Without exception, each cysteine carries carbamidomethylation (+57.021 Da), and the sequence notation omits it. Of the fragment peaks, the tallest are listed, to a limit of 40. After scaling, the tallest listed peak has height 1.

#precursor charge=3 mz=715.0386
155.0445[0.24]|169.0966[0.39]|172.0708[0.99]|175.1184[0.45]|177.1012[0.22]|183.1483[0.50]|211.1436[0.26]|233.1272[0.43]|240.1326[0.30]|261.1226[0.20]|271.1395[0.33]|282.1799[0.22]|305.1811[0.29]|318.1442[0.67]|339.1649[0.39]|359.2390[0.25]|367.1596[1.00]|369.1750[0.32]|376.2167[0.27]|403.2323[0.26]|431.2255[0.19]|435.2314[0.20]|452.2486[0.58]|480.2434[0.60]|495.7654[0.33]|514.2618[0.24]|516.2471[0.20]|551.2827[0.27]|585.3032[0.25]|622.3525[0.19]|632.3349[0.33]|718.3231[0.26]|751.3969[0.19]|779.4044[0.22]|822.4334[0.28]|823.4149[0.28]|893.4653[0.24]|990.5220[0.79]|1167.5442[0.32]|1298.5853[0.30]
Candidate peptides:
1) (-17.03)-QSAPLAPYGLTAPAAEFVATGK | 0.90
Modified residues: cyclisation to pyroglutamate on the N-terminus | Theoretical neutral mass: 2142.0997 Da | Precursor error: -2.7 ppm | Cleavages seen: 10 of 21 | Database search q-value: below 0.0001 | Protein: DUF4340 domain-containing protein (NITMOv2_1172, A0A0K2G9H5) | Protein positions: 381-402
Peak annotations:
155.0445[0.24] none|169.0966[0.39] none|172.0708[0.99] none|175.1184[0.45] none|177.1012[0.22] none|183.1483[0.50] none|211.1436[0.26] none|233.1272[0.43] none|240.1326[0.30] int APA|261.1226[0.20] none|271.1395[0.33] none|282.1799[0.22] int APL|305.1811[0.29] y3|318.1442[0.67] int PYG|339.1649[0.39] a4|359.2390[0.25] none|367.1596[1.00] b4|369.1750[0.32] int PAAE|376.2167[0.27] y4|403.2323[0.26] none|431.2255[0.19] int PYGL|435.2314[0.20] none|452.2486[0.58] a5|480.2434[0.60] b5|495.7654[0.33] y10 2+|514.2618[0.24] none|516.2471[0.20] int PAAEF|551.2827[0.27] b6|585.3032[0.25] none|622.3525[0.19] y6|632.3349[0.33] none|718.3231[0.26] none|751.3969[0.19] y7|779.4044[0.22] none|822.4334[0.28] y8|823.4149[0.28] none|893.4653[0.24] y9|990.5220[0.79] y10|1167.5442[0.32] none|1298.5853[0.30] none

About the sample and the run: Sampled organism(s): Nitrospira moscoviensis. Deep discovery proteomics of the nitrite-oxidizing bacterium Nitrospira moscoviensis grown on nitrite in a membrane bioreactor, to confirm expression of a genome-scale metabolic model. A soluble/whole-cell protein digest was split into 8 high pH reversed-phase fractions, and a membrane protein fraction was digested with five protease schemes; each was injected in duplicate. Cleaved with trypsin. Which instrument? Q Exactive.